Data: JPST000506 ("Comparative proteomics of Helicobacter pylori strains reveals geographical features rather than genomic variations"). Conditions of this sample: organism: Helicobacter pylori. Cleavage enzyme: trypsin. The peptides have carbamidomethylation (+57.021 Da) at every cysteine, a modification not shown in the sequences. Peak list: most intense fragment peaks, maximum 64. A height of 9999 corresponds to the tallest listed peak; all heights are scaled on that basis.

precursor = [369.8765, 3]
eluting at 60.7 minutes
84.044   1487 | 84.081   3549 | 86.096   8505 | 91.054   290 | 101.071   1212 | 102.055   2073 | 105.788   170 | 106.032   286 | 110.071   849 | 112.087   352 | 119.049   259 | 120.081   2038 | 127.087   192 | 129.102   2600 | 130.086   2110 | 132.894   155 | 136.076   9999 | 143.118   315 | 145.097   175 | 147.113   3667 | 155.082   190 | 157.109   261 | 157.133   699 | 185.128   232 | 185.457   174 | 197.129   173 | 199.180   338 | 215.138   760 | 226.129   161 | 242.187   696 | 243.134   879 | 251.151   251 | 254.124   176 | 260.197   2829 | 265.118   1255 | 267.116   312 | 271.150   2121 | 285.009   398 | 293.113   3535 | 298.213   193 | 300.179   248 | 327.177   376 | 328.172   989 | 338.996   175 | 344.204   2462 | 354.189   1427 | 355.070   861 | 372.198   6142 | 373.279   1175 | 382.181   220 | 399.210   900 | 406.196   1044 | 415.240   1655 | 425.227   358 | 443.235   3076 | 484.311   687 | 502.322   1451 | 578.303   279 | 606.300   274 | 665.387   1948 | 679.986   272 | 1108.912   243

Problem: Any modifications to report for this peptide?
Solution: No, none to report.

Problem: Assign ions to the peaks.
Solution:
84.044 → imm. E-H2O
84.081 → imm. K-NH3
86.096 → imm. L/I
102.055 → imm. E
112.087 → imm. R-NH3
129.102 → y1-H2O
130.086 → y1-NH3
136.076 → imm. Y
147.113 → y1
215.138 → int. EI-CO
242.187 → y2-H2O
243.134 → int. EI
254.124 → b2-NH3
260.197 → y2
265.118 → int. YE-CO
271.150 → b2
293.113 → int. YE
344.204 → a3
354.189 → b3-H2O
372.198 → b3
373.279 → y3
406.196 → int. YEI
415.240 → a4
425.227 → b4-H2O
443.235 → b4
484.311 → y4-H2O
502.322 → y4
578.303 → a5
606.300 → b5
665.387 → y5

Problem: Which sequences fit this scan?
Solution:
1) RNTAYEILK 99%